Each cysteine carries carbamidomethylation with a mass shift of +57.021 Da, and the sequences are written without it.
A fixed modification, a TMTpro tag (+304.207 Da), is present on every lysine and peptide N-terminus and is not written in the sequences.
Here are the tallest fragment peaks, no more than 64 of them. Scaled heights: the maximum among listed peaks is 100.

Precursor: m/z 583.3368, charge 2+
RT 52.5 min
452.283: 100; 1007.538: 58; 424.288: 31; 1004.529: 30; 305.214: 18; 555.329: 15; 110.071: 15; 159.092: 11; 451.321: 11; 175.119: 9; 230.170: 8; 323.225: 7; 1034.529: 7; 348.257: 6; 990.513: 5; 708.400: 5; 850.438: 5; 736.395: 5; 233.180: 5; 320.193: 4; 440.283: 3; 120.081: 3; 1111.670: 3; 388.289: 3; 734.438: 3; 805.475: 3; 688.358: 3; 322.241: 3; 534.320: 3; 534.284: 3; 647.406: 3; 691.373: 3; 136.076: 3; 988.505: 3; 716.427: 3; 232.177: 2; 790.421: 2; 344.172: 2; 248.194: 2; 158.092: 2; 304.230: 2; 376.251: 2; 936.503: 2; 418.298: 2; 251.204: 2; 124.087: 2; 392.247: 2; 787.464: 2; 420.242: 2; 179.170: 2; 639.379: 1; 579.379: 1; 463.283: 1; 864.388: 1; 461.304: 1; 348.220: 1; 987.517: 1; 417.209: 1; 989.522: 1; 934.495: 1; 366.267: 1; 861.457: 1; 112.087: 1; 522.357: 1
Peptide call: ASALSAWR 90%
Mods: only the fixed ones
Theoretical neutral mass: 1164.6576 Da
Precursor error: +1.2 ppm
Intensity explained: 16%
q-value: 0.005
Source protein: Fructose-bisphosphate aldolase C (Aldoc, P09117)
Protein positions: 308-315
Species: Rattus norvegicus
Precursor neutral mass: 1164.659 Da
Stretches of unproven order: none
Assignments: 175.119 y1; 790.421 y7; 376.251 b1; 463.283 b2; 534.320 b3; 647.406 b4; 734.438 b5; 805.475 b6; 158.092 y1-NH3; 344.172 y2-NH3; 716.427 b5-H2O; 787.464 b6-H2O; 348.257 a1; 112.087 imm. R-NH3; 159.092 imm. W; 305.214 intact tag

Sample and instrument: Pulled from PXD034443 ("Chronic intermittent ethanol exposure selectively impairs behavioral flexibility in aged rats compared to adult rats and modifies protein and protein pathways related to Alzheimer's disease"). Sample source (organism): Rattus norvegicus. Digestion: trypsin. The instrument was Q Exactive HF.